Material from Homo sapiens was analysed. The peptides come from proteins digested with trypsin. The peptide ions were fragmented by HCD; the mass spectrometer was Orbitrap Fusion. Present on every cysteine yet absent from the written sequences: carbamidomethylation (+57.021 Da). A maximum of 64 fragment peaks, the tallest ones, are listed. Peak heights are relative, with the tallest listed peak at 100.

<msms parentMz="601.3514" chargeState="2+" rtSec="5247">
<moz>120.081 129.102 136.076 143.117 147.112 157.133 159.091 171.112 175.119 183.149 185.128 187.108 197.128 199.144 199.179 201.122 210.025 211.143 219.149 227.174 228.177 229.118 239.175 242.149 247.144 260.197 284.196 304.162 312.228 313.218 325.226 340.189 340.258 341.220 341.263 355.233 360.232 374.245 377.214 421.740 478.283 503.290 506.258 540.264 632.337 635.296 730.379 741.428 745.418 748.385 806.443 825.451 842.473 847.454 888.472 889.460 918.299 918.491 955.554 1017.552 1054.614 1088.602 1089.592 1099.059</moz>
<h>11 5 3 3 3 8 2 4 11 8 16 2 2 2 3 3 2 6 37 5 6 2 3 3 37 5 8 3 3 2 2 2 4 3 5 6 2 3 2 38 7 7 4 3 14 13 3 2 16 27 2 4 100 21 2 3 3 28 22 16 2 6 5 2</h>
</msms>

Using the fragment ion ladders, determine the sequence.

Given a precursor m/z of 601.3514 and a charge of 2+, the neutral mass equals 1200.688 Da.

y series, C-terminal residue first, counted from water plus a proton (19.018):
y1 175.119: +156.101 = R
y3 374.245: +199.126 = tentatively A + K, order unknown
y4 503.290: +129.045 = E
y5 632.337: +129.047 = E
y6 745.418: +113.081 = L/I
y7 842.473: +97.055 = P
y8 955.554: +113.081 = L/I
y9 1054.614: +99.060 = V
The last y ion falls 147.08 short of MH+, which corresponds to F

b ions, from the N-terminus, starting at a proton (1.007):
b2 247.144: +246.137 = tentatively F + V, order unknown
b3 360.232: +113.088 = L/I

Together the steps give FVLPLEE[199.126]R, with each open stretch written as its mass. I and L are not distinguished.

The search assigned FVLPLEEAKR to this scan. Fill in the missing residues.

AK accounts for the 199.126 gap (calc. 199.132).
Its calculated mass is 1200.687 Da, and the precursor gives 1200.688.

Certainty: 0.99
Marked peaks:
mz,ion
175.12,y1+
374.25,y3+
503.29,y4+
632.34,y5+
745.42,y6+
842.47,y7+
421.74,y7++
955.55,y8+
478.28,y8++
1054.61,y9+
247.14,b2+
360.23,b3+
825.45,y7-NH3+
219.15,a2+
183.15,int(LP-CO)
211.14,int(LP)
340.19,int(PLE)
540.26,int(PLEEA)
120.08,Imm-F